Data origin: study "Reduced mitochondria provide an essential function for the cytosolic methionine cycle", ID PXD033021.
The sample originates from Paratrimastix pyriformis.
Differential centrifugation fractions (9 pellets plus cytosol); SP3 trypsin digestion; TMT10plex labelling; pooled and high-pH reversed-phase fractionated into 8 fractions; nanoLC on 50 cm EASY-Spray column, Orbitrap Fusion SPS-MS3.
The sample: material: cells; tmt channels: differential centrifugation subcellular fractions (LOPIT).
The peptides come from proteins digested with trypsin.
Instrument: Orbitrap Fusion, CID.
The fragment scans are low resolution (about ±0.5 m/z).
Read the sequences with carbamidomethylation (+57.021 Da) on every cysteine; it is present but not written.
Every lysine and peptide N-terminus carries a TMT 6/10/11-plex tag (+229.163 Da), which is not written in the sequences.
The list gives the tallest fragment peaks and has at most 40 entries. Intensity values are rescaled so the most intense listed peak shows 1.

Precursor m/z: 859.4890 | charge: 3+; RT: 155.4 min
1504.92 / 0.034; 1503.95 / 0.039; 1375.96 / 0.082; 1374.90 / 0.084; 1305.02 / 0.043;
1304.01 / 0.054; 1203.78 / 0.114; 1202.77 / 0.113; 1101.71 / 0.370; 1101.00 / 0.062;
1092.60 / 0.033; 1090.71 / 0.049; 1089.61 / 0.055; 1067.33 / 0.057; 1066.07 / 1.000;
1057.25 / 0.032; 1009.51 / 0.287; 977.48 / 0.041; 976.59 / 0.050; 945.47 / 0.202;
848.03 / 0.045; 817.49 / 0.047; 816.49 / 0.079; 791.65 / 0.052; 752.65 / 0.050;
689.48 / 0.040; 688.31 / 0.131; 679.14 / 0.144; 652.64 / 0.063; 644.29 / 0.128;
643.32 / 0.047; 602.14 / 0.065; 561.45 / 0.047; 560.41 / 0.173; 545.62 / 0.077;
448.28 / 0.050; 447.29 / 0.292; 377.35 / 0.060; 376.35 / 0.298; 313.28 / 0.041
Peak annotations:
376.35	y1 +K
447.29	y2 +A
560.41	y3 +L
816.49	y5 +QQ
644.29	b4
791.65	b5 +F
976.59	b7 +GQ
1089.61	b8 +I
1304.01	b10 +LT
652.64	b10++
1503.95	b12 +AE
752.65	b12++
945.47	b15++ +EQQ
1009.51	b16++ +Q
1066.07	b17++ +L
679.14	b11-H2O++ or y10-H2O++
1202.77	y8 or b9
1374.90	b11 or y10
448.28	y2 M+1
561.45	y3 M+1
817.49	y5 M+1
1305.02	b10 M+1
1504.92	b12 M+1
Leading candidate: FGPIFGQILTAEEQQQLAK
Assignment confidence: 0.99
PTMs: only the fixed ones; Elemental formula: C113[13C]8H192N26[15N]2O33; Precursor mass error: +1.4 ppm; Share of listed intensity explained: 72%; Backbone bonds with an ion: 11 of 18; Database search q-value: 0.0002; Source protein: Importin alpha re-exporter (PAPYR_7911, A0ABQ8UGG4); Organism: Paratrimastix pyriformis; Observed mass: 2575.445 Da; Order not shown by the fragments: F1-I4, G6-Q7, L9-T10, A11-E12, E13-Q14